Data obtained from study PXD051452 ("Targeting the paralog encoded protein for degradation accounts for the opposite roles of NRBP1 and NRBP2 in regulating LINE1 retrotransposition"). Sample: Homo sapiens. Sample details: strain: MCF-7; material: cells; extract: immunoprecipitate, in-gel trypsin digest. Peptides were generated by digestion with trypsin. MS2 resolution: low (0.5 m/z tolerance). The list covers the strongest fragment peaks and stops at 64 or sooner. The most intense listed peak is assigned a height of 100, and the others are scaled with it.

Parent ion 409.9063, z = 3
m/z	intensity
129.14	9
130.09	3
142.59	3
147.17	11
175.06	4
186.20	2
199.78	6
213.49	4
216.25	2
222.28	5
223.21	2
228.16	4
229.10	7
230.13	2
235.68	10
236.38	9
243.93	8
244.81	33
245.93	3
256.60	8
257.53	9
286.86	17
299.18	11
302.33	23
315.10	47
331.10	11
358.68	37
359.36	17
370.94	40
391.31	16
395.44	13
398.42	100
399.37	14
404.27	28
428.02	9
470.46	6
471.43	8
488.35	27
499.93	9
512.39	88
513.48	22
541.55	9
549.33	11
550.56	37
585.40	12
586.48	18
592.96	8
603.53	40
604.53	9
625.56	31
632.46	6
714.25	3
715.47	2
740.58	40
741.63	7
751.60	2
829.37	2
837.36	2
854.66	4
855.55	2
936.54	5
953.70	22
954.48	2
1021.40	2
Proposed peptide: NNR[Methyl]ILDELVK (probable)
Formula: C53H94N16O17; Error: -1.0 ppm; Explained intensity: 54%; Cleavages seen: 6 of 9; From protein: E3 ubiquitin-protein ligase RAD18 (RAD18, Q9NS91); Residues: 74-83; Taxon: Homo sapiens; Neutral mass: 1226.697 Da
Peak identities: 129.14 is y1-18, 147.17 is y1, 229.10 is b2, 244.81 is y4^2, 302.33 is y5^2, 358.68 is y6^2, 359.36 is y3, 370.94 is b6^2, 404.27 is precursor-18^3, 470.46 is y4-18, 471.43 is y4-17, 488.35 is y4, 512.39 is b4, 513.48 is b4 isotope, 541.55 is b9^2, 585.40 is y5-18, 586.48 is y5-17, 603.53 is y5, 604.53 is y5 isotope, 625.56 is b5, 740.58 is b6, 741.63 is b6 isotope